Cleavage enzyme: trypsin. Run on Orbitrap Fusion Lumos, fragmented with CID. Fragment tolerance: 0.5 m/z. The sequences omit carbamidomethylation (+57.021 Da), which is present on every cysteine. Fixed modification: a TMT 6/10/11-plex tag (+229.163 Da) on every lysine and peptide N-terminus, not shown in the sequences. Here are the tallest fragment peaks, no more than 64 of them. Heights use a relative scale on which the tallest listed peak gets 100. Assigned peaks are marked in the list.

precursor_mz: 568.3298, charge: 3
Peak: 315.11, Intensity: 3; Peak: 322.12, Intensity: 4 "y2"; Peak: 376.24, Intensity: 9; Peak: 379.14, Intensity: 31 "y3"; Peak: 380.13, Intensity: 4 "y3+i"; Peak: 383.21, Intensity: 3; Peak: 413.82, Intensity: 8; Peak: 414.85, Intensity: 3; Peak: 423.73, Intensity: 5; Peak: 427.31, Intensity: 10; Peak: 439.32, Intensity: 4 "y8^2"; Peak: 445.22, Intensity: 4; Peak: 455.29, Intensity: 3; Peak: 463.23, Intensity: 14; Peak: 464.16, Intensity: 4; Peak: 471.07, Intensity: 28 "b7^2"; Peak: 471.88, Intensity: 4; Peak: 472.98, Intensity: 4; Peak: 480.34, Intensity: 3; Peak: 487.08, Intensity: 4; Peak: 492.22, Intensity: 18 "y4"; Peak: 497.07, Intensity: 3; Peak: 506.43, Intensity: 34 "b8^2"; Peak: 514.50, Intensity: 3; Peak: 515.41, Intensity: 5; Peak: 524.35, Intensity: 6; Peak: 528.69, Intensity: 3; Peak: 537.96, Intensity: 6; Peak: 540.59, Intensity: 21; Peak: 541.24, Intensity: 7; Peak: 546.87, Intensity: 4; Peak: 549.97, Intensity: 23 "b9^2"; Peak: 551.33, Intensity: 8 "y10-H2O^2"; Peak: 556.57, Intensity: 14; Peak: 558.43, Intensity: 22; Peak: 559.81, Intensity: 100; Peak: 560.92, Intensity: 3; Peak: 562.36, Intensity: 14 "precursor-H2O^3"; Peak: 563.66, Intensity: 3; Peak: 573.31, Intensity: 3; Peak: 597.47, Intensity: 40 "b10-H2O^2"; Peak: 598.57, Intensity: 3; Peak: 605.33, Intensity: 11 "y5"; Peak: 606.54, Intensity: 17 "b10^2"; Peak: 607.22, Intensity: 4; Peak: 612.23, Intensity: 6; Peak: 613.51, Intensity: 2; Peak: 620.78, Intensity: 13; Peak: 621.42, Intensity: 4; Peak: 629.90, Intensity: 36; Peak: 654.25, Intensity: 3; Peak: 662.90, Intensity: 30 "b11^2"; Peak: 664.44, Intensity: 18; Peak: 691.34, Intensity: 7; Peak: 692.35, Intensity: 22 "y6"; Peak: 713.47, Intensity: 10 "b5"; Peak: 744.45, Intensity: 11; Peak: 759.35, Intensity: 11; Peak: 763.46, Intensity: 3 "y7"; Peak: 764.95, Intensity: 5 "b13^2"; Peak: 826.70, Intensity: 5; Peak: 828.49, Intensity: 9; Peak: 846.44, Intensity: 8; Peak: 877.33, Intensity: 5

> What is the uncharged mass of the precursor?
M = (m/z − 1.00728) × 3 = 1701.968 Da.

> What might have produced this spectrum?
AVLAELNASLLGM(ox)R
Estimated confidence: very strong, 99%

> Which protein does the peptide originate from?
Ribosome quality control complex subunit NEMF (NEMF, O60524), residues 12 to 25.

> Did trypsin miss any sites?
No missed cleavages.

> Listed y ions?
y2, y3, y4, y5, y6, y7 and y8.

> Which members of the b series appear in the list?
b5, b7, b8, b9, b10, b11 and b13.